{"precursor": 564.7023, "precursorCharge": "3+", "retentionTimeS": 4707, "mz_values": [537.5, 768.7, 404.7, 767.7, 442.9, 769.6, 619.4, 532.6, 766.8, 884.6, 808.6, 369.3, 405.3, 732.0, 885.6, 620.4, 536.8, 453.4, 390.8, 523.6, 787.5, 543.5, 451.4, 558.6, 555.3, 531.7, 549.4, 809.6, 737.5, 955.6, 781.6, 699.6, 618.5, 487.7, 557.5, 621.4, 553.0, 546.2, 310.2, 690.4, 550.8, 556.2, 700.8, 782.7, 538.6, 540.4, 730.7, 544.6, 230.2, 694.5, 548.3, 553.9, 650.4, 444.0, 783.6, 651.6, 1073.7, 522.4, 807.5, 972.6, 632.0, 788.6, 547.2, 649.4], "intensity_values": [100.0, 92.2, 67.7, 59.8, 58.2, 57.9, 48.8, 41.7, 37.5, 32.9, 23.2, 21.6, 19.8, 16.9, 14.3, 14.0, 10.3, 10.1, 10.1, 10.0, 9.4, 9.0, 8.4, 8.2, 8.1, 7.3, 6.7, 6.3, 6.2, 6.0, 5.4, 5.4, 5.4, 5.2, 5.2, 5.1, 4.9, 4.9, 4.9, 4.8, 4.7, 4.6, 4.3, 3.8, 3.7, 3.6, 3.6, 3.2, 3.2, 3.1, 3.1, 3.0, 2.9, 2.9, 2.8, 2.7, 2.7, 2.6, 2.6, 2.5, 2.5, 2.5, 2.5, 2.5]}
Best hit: [+304.2071]-K[+304.2071]APPAPAK[+304.2071]
Confidence in the match: 99%
Calculated monoisotopic mass: 1691.0916 Da
Explained intensity: 48%
Bonds covered: 7 of 7
Protein match: Cytoplasmic 60S subunit biogenesis factor ZNF622 (ZNF622, Q969S3)
Protein positions: 146-153
Neutral mass: 1691.085 Da
Order taken from the database: none
What each peak is: {"y3^2+": 310.2, "b1^2+": 369.3, "b2^2+": 404.7, "y6^2+": 442.9, "y1": 451.4, "b3^2+": 453.4, "y2": 522.4, "b5^2+": 537.5, "precursor-H2O^3+": 558.6, "y3": 619.4, "y3 M+1": 620.4, "y4": 690.4, "b1": 737.5, "y5": 787.5, "y5 M+1": 788.6, "b2": 808.6, "b2 M+1": 809.6, "y6": 884.6, "y6 M+1": 885.6, "y7": 955.6, "b5": 1073.7}

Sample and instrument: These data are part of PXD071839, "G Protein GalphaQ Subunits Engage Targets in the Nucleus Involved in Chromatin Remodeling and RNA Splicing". Sampled organism(s): Homo sapiens. Experimental condition: strain: HEK293A; material: cells; extract: streptavidin pulldown of biotinylated proteins; multiplexed conditions: Galphaq(Q209L)-TurboID, Galphaq(wild type)-TurboID, TurboID-CaaX control. The peptides result from digestion with trypsin. These are CID spectra acquired on Orbitrap Fusion. The fragment scans are low resolution (about ±0.5 m/z).